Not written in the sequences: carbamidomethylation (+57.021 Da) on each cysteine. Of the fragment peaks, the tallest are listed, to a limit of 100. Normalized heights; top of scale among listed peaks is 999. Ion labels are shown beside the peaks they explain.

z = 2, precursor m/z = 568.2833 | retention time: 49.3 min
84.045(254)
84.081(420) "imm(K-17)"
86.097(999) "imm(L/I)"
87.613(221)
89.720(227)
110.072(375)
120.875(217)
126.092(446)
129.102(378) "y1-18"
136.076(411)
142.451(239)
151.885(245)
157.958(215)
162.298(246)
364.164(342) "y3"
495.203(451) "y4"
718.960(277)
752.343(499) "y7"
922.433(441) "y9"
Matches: {"GGVGLSAVMGCK": 0.90}
PTMs: only the fixed ones
Chemical formula: C46H82N14O15S2
Precursor error: -0.4 ppm
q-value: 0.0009
Order not shown by the fragments: G1-V3, G4-L5, S6-V8, G10-K12

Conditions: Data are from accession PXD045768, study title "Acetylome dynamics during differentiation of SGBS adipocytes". Species of origin: Homo sapiens. Protease used: trypsin. Note that the instrument was Q Exactive HF.